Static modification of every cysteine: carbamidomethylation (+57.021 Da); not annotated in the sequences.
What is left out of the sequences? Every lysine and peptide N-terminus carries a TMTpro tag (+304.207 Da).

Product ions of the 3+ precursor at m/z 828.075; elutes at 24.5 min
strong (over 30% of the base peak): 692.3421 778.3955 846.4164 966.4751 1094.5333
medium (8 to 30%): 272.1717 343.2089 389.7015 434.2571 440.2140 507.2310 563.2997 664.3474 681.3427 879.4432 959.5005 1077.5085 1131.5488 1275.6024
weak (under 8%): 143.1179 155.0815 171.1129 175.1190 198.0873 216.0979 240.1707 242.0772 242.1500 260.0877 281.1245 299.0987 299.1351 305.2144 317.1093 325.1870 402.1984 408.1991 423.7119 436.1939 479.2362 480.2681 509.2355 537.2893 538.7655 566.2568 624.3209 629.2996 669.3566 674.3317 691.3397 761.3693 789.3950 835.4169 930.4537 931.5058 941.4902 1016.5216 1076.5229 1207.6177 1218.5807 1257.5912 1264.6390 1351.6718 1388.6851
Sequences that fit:
1) EEEPGLGDSGIQSTPGSGHAPR: 99%
Modified residues: only the fixed ones
Molecular formula: C97[13C]7H165N29[15N]2O39
Monoisotopic mass: 2481.2056 Da
Share of listed intensity explained: 92%
Backbone bonds with an ion: 21 of 21
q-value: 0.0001
Source protein: Palmitoyltransferase ZDHHC5 (Zdhhc5, Q2THW7)
Position in protein: 561-582
Species: Rattus norvegicus
Precursor neutral mass: 2481.203 Da
Residues whose order the peaks leave open: none
Peak labels:
143.1179: int. GL-CO
155.0815: int. PG
171.1129: int. GL
175.1190: y_1+
198.0873: int. QS-H2O
216.0979: int. QS
242.0772: int. GDS-H2O
242.1500: int. IQ
260.0877: int. GDS
272.1717: y_2+
299.1351: int. PGSG
305.2144: whole tag
317.1093: int. GDSG
325.1870: int. PGLG
343.2089: y_3+
389.7015: y_8++
434.2571: b_1+
436.1939: int. PGSGH
440.2140: int. PGLGD
480.2681: y_4+
507.2310: int. PGSGHA
537.2893: y_5+
538.7655: y_11-H2O++
563.2997: b_2+
624.3209: y_6+
664.3474: a_3+
674.3317: b_3-H2O+
681.3427: y_7+
692.3421: b_3+
761.3693: y_8-NH3+
778.3955: y_8+
789.3950: b_4+
846.4164: b_5+
879.4432: y_9+
931.5058: a_6+
941.4902: b_6-H2O+
959.5005: b_6+
966.4751: y_10+
1016.5216: b_7+
1076.5229: y_11-H2O+
1077.5085: y_11-NH3+
1094.5333: y_11+
1131.5488: b_8+
1207.6177: y_12+
1218.5807: b_9+
1257.5912: b_10-H2O+
1264.6390: y_13+
1275.6024: b_10+
1351.6718: y_14+
1388.6851: b_11+

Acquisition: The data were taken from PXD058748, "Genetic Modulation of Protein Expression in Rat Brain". The sample is from Rattus norvegicus. The sample: material: whole brain. Peptides were generated by digestion with trypsin. Instrument and fragmentation method: Orbitrap Fusion, HCD.